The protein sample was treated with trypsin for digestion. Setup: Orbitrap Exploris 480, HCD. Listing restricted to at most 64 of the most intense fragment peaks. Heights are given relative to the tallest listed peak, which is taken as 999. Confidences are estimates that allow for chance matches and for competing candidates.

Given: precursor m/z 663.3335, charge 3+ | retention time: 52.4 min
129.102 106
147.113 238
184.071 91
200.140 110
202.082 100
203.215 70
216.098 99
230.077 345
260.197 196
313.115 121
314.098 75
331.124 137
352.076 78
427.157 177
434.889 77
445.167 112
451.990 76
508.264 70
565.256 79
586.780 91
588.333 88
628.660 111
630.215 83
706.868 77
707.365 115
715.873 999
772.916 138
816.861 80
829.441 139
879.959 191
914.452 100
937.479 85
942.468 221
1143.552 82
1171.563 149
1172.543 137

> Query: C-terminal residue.
K, lysine.

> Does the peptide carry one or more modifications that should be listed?
Yes, the peptide carries carbamidomethylation on C9.

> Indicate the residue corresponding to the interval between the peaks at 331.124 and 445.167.
The gap is 114.043, which matches asparagine (N), residue mass 114.043.

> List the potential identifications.
1. NDTNIPQRC(+57.02)STIAQEIK, very strong, 99%

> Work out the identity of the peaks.
129.102 [y1-H2O+]; 147.113 [y1+]; 202.082 [a2+]; 216.098 [int TN]; 230.077 [b2+]; 260.197 [y2+]; 313.115 [b3-H2O+]; 314.098 [b3-NH3+]; 331.124 [b3+]; 427.157 [b4-H2O+]; 445.167 [b4+]; 588.333 [y5+]; 706.868 [y12-H2O++]; 707.365 [y12-NH3++]; 715.873 [y12++]; 829.441 [y14++]; 879.959 [y15++]; 937.479 [y16++]

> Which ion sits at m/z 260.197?
At m/z 260.197 the ion is y2+, which denotes the last 2 residues (IK), charge 1+.

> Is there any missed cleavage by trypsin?
The missed-cleavage count is 1, with no cut after R8.

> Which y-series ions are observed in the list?
y1, y2, y5, y12, y14, y15 and y16.